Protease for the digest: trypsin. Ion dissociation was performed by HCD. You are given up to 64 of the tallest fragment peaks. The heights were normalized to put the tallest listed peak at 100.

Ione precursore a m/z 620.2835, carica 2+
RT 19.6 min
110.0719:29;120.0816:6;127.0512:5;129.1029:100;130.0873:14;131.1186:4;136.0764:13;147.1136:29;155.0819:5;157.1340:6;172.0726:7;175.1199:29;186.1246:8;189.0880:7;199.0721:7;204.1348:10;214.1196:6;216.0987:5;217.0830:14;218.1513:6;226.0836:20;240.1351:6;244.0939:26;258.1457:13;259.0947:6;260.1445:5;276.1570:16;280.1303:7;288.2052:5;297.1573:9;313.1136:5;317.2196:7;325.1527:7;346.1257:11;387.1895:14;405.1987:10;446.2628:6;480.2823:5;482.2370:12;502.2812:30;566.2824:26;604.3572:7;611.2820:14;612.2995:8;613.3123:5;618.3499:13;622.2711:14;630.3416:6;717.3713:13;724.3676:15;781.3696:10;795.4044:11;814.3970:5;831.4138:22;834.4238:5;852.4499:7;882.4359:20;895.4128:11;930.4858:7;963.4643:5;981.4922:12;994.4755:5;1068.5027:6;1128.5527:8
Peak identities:
136.0764  imm. Y
172.0726  b2
175.1199  y1
482.2370  y4
611.2820  y5
724.3676  y6
795.4044  y7
882.4359  y8
1068.5027  y10
Assignment: GNGESALEYGSR (almost certain, 99%)
Mods: none | Monoisotopic mass: 1238.5527 Da | Matched intensity: 16% | Backbone bonds with an ion: 7 of 11 | Precursor neutral mass: 1238.552 Da | Residues the ladder does not order: G1-N2, G3-E4, Y9-S11
Probable second peptide in the scan: MKETAEAYLGK, charge 2, m/z 620.82; its peaks: y1 147.1136, y2 204.1348, b2 260.1445, y3 317.2196, y4 480.2823, y8 852.4499, y9 981.4922